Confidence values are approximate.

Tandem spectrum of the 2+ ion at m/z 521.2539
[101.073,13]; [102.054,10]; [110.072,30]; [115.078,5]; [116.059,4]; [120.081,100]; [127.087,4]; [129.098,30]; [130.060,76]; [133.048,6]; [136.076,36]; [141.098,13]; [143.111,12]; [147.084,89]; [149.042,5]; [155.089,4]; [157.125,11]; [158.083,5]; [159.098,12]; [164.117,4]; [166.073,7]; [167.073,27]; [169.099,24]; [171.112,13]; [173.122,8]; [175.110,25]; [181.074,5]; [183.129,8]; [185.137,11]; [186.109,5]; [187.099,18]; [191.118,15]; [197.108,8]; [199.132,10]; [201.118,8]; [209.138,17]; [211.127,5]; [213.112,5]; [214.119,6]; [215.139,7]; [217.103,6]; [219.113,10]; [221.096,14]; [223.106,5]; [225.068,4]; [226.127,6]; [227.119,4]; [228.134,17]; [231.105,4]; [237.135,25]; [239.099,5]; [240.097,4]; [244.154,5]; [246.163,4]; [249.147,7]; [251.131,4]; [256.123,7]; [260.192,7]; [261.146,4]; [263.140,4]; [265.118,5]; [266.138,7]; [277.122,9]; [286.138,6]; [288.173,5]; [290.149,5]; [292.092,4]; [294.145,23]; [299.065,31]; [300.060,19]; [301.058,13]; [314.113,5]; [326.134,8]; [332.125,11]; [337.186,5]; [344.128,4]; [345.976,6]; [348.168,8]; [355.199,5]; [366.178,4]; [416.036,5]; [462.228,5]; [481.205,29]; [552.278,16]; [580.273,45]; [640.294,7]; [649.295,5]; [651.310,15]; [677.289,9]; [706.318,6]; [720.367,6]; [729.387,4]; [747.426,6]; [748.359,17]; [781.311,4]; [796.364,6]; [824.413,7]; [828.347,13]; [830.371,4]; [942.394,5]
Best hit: HVEDVPAFQ
Certainty: fairly confident
Calculated monoisotopic mass: 1040.4927 Da | Intensity explained: 27% | Bond coverage: 5 of 8 | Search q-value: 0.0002 | Observed mass: 1040.493 Da | Peptide ends: one end was not made by the enzyme | Order not fixed by the main ion series: H1-V2, P6-A7, F8-Q9
What each peak is: 294.145: y2 | 237.135: b2 | 366.178: b3 | 481.205: b4 | 580.273: b5 | 748.359: b7 | 348.168: b3-H2O | 209.138: a2 | 552.278: a5 | 720.367: a7 | 102.054: immonium E | 110.072: immonium H | 120.081: immonium F

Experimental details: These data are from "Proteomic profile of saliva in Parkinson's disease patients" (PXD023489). In terms of species, the sample is from Homo sapiens. Saliva in urea buffer, reduced with TCEP, alkylated with IAA, SP3 bead cleanup, trypsin/Lys-C digestion; nanoAcquity BEH C18 nanoLC (160 min gradient) coupled to Q Exactive, data-dependent top-12, label-free. Sample conditions: material: saliva. Proteins were cut into peptides with trypsin. The data come from Q Exactive.